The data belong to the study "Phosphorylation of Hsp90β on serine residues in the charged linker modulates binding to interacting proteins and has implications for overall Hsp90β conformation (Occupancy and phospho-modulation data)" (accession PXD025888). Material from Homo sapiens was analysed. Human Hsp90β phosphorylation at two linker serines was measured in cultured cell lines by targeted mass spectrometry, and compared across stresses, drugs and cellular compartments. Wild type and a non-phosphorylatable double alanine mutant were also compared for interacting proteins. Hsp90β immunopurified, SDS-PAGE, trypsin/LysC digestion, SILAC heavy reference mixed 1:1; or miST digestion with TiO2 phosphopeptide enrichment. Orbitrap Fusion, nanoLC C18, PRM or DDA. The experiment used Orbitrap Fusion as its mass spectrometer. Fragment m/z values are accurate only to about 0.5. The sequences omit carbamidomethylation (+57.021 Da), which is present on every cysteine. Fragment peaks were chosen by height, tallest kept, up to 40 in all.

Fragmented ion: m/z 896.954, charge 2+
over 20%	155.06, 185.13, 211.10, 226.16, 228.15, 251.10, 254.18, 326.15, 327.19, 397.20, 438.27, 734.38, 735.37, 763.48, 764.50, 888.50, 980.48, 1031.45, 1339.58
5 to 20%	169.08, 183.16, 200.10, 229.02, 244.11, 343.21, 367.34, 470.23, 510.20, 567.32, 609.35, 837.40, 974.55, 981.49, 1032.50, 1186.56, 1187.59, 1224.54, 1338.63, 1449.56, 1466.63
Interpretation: VQVQDNEGCPVEALVK(+8.01)
Confidence: 0.99
Modifications: a heavy SILAC label on K16; Molecular formula: C69[13C]6H125N19[15N]2O27S; Monoisotopic mass: 1791.8916 Da; Matched intensity: 47%; Protein: Filamin-A (FLNA, P21333); Protein positions: 709-724; Precursor neutral mass: 1791.893 Da
Explained peaks: 228.15 b2 | 763.48 y7 | 211.10 b2-NH3 | 980.48 y9 | 327.19 b3 | 438.27 y4 | 155.06 y1 | 254.18 y2 | 764.50 y7 iso1 | 1339.58 y12 iso1 | 1338.63 y12 | 200.10 a2 | 367.34 y3 | 981.49 y9 iso1 | 1466.63 y13 | 567.32 y5